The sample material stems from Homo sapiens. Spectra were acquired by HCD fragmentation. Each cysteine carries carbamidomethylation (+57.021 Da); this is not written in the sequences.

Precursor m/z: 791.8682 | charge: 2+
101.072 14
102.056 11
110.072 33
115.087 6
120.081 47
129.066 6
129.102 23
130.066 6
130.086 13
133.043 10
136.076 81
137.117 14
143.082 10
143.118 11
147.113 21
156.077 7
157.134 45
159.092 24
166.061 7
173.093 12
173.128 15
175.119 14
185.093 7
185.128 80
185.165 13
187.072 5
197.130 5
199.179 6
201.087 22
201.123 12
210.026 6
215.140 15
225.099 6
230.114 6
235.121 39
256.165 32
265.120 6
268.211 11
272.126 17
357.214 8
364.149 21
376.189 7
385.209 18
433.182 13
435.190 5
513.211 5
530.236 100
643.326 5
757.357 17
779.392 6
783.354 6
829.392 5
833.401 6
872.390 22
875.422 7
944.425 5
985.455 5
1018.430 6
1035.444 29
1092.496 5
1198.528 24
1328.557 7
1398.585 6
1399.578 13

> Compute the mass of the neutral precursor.
Result 1581.722 Da; calc: (m/z − 1.00728) × 2.

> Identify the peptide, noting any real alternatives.
IAAEYYDNLPHYN
Confidence: 99%
Other possibilities: n/a

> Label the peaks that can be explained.
433.18 = y3 | 530.24 = y4 | 643.33 = y5 | 757.36 = y6 | 872.39 = y7 | 1035.44 = y8 | 1198.53 = y9 | 1398.59 = y11 | 185.13 = b2 | 256.17 = b3 | 385.21 = b4 | 513.21 = y4-NH3 | 1018.43 = y8-NH3 | 157.13 = a2 | 357.21 = a4 | 783.35 = precursor-NH3²⁺ | 115.09 = int. AA-CO | 143.08 = int. AA | 173.09 = int. AE-CO | 201.09 = int. AE | 235.12 = int. PH | 272.13 = int. AAE | 364.15 = int. AEY | 435.19 = int. AAEY | 102.06 = imm. E | 110.07 = imm. H | 136.08 = imm. Y

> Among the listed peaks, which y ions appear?
y3, y4, y5, y6, y7, y8, y9 and y11.

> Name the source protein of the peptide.
Sphingolipid delta(4)-desaturase DES1 (DEGS1, O15121), residues 279 to 291.

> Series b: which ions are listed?
b2, b3 and b4.

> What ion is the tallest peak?
mz=530.236; ion=y4; description=the last 4 residues (PHYN), charge 1+